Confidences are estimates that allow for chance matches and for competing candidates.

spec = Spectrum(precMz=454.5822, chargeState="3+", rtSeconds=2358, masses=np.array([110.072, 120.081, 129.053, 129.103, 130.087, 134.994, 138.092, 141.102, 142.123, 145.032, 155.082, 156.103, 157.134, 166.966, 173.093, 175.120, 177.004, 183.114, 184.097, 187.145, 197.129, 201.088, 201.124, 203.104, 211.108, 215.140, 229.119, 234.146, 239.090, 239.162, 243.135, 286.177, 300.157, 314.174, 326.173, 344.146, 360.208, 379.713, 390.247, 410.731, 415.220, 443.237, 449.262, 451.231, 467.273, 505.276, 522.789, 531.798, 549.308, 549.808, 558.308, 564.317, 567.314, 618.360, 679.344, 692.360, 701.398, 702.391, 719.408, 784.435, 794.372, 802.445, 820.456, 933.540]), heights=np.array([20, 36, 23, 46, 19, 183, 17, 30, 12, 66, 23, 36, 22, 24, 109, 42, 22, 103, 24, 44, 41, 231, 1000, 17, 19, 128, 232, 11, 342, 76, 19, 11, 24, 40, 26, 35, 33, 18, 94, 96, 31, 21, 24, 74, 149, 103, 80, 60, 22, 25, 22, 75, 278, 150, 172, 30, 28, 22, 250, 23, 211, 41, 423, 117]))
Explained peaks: a2+ = 201.124, y7+ = 820.456, y10++ = 567.314, y6+ = 719.408, b2+ = 229.119, internal-AE = 201.088, y5+ = 618.360, y8++ = 467.273, internal-IT = 215.140, y8+ = 933.540, internal-AE-CO = 173.093, y4+ = 505.276, y7++ = 410.731, y3+ = 390.247, y9-H2O++ = 522.789, y9++ = 531.798, y1-H2O+ = 129.103, internal-IT-CO = 187.145, y7-H2O+ = 802.445, internal-IT-H2O = 197.129, internal-LAE = 314.174, y6++ = 360.208, internal-AEIT = 415.220, y6-H2O+ = 701.398, b3+ = 300.157, y10-H2O++ = 558.308, internal-EI = 243.135, b2-H2O+ = 211.108, y1-NH3+ = 130.087, internal-TT = 203.104, y2+ = 234.146
Best hit: DLAEITTLDRSK
Confidence: 99%
Modifications: none; Error: +3.6 ppm; Bond coverage: 9 of 11; Observed mass: 1360.725 Da

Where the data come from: Origin (species): Homo sapiens. Protease: trypsin. Peptides were fragmented with HCD.